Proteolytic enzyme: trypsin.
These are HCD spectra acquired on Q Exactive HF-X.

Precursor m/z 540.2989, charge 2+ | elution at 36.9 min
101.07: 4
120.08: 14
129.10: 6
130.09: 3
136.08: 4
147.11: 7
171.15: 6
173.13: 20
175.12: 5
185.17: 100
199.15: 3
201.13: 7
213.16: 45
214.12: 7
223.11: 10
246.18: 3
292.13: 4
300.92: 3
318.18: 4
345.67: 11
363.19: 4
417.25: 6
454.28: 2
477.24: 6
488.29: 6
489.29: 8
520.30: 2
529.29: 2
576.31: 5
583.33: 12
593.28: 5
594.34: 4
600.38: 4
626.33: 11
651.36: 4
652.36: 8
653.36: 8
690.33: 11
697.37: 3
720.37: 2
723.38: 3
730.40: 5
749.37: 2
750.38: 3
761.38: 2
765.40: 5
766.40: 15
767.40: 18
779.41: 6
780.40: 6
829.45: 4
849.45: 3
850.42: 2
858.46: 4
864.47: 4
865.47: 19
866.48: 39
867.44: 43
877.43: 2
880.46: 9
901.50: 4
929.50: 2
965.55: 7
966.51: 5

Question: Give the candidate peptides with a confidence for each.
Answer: LVSGFVNSEK [near certain, 99%]

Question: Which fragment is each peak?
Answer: imm F (120.08); y1-H2O+ (129.10); y1-NH3+ (130.09); y1+ (147.11); a2+ (185.17); b2+ (213.16); internal SGF (292.13); y3+ (363.19); y4+ (477.24); y5+ (576.31); y6+ (723.38); y7+ (780.40); y8-NH3+ (850.42); y8+ (867.44); y9+ (966.51)
Further peaks fit a co-eluting peptide: TRPVEFQAPGVM[Oxidation]DR, 3+, precursor 540.28. Ions: y1+ (175.12); b4+ (454.28); b5+ (583.33); y5+ (593.28); y6+ (690.33); b6+ (730.40); y7+ (761.38); b7+ (858.46); b8+ (929.50)